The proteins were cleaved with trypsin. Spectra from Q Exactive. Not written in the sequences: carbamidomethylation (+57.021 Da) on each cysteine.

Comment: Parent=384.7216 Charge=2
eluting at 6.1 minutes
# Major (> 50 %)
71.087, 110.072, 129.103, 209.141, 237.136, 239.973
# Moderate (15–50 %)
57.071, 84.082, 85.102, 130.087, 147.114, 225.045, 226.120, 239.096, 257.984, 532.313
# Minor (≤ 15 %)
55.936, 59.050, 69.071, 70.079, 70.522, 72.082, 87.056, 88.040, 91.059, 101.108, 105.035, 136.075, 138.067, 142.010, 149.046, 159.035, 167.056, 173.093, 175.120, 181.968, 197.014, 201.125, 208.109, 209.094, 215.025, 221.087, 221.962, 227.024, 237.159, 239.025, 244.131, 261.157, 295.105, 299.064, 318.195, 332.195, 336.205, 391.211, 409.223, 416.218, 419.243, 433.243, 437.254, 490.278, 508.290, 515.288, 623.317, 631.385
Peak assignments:
- 147.114: y1 +K
- 261.157: y2 +N
- 332.195: y3 +A
- 433.243: y4 +T
- 532.313: y5 +V
- 631.385: y6 +V
- 237.136: b2 +HV
- 336.205: b3 +V
- 437.254: b4 +T
- 508.290: b5 +A
- 129.103: y1-H2O
- 130.087: y1-NH3
- 244.131: y2-NH3
- 416.218: y4-NH3
- 515.288: y5-NH3
- 318.195: b3-H2O
- 419.243: b4-H2O
- 490.278: b5-H2O
- 209.141: a2
- 173.093: TA internal
- 201.125: VT internal
- 72.082: immonium V
- 84.082: immonium K-NH3
- 87.056: immonium N
- 101.108: immonium K
- 110.072: immonium H
ID: HVVTANK - 0.99
Mods: none
Chemical formula: C33H57N11O10
Calculated mass: 767.4290 Da
Precursor mass error: -0.4 ppm
Explained intensity: 53%
Bond coverage: 6 of 6
Precursor neutral mass: 767.429 Da
Order taken from the database: none